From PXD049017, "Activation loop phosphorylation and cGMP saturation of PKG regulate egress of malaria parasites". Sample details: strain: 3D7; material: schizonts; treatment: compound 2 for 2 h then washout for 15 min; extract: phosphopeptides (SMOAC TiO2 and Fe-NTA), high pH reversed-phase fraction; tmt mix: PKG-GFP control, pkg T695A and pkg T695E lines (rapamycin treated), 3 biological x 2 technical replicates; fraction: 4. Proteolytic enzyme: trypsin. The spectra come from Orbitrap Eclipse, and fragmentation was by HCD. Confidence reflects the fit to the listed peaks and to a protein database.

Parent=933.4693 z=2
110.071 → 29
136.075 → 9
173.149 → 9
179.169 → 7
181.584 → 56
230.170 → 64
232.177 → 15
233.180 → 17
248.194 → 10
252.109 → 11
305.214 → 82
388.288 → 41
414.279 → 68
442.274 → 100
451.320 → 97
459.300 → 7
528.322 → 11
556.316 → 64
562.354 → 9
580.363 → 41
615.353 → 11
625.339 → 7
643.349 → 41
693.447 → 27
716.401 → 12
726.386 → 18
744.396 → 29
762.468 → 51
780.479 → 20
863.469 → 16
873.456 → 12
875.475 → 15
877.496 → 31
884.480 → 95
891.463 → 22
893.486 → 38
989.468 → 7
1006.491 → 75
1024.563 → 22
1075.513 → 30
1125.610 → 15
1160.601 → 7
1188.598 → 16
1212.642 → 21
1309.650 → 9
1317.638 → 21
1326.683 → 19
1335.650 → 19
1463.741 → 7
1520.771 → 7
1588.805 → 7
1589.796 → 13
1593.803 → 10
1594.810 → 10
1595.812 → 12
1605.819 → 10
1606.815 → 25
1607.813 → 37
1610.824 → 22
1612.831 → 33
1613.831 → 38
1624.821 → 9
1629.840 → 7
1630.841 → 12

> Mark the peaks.
110.071 H immonium, 305.214 whole tag, 414.279 a1, 442.274 b1, 451.320 y1, 528.322 a2, 556.316 b2, 562.354 y2-H2O, 580.363 y2, 615.353 a3, 625.339 b3-H2O, 643.349 b3, 693.447 y3, 716.401 a4, 726.386 b4-H2O, 744.396 b4, 762.468 y4-H3PO4, 863.469 a5, 873.456 b5-H2O, 877.496 y5-H3PO4, 884.480 parent-H3PO4++, 891.463 b5, 989.468 b6-NH3, 1006.491 b6, 1024.563 y6-H3PO4, 1075.513 b7-H3PO4, 1125.610 y7-H3PO4, 1188.598 b8-H3PO4, 1212.642 y8-H3PO4, 1317.638 b9-H3PO4, 1326.683 y9-H3PO4

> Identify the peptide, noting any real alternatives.
  [TMTpro]-HNSTFDS[Phospho]LEK[TMTpro] | confident, 99%

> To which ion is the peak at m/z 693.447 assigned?
That peak, m/z 693.447, is y3: the last 3 residues (LEK), charge 1+.

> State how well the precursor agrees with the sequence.
Compared with the calculated m/z (933.4681), the error amounts to +1.2 ppm.

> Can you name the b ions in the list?
b1, b2, b3, b4, b5 and b6.